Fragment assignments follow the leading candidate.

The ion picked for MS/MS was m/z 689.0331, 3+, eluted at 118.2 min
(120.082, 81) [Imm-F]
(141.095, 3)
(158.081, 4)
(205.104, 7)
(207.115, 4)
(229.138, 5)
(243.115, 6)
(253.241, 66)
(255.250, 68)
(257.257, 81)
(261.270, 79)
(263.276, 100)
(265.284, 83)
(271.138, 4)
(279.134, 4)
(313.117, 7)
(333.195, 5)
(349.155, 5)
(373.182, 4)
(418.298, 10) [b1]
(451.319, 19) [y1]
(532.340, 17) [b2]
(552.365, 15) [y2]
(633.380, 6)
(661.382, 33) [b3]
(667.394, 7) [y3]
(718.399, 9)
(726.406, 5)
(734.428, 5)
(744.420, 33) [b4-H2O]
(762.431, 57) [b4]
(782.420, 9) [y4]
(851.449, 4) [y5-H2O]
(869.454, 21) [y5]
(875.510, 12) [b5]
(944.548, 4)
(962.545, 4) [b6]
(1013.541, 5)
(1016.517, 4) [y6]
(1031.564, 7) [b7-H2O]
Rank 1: [TMTpro]-LNETLSSFSDDTK[TMTpro] (confidence 99%)
Explained intensity: 37%
Bonds covered: 12 of 12
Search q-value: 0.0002
Observed mass: 2064.077 Da
Order taken from the database: none

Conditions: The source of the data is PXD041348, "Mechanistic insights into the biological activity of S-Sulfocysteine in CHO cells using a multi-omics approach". Organism(s): Cricetulus griseus. Sample details: run type: fraction series; strain: CHO-K1 GS; material: cells; extract: tryptic peptides, high pH reversed-phase fraction; fraction: fraction 2. Digest: trypsin. The data come from timsTOF Pro.